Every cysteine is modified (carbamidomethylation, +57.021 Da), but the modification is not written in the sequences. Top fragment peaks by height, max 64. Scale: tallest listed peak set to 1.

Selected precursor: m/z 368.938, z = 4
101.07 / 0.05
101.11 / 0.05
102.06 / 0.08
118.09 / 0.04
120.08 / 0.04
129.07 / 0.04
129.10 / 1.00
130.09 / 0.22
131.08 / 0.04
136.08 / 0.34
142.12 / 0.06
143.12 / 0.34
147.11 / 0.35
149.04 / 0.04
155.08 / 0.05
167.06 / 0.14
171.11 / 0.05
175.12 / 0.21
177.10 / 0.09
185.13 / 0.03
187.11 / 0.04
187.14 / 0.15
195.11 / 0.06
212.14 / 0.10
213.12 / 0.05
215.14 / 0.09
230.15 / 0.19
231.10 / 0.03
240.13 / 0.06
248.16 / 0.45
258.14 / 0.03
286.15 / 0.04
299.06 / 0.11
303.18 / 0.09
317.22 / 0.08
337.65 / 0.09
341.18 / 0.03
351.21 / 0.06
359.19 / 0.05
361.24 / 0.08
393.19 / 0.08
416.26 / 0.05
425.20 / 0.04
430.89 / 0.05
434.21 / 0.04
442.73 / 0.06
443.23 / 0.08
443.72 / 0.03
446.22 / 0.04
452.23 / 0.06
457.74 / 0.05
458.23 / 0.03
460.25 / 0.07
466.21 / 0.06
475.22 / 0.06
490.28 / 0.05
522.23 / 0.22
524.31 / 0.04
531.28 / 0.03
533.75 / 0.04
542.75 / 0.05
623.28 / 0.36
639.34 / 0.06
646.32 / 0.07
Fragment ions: {"147.11": "y1 +K", "248.16": "y2 +T", "361.24": "y3 +I", "524.31": "y4 +Y", "639.34": "y5 +D", "457.74": "y7(2+) +M[+15.9949]K", "230.15": "b2 +TK", "359.19": "b3 +E", "475.22": "b8(2+)", "129.10": "y1-H2O", "130.09": "y1-NH3", "212.14": "b2-H2O", "213.12": "b2-NH3", "341.18": "b3-H2O", "466.21": "b8-H2O(2+)", "458.23": "int(KEEA)", "101.11": "immonium K", "102.06": "immonium E", "136.08": "immonium Y"}
Plausible peptides:
1. TKEEAM[+15.9949]KDYITK (prob. 0.99)
Modifications: oxidation on M6; Elemental formula: C63H105N15O23S; Monoisotopic mass: 1471.7228 Da; Backbone bonds with an ion: 8 of 11; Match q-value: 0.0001

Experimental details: The sample was sourced from Marchantia polymorpha. Sample conditions: run type: fraction series; material: thallus with rhizoids; pooled conditions: Tak-1, Tak-2, Mpfer-1, Mpmri-1; extract: strong cation exchange fractionation; fraction: SCX fraction 7. Enzyme used for proteolysis: trypsin. Instrument: Q Exactive Plus (fragmentation by HCD).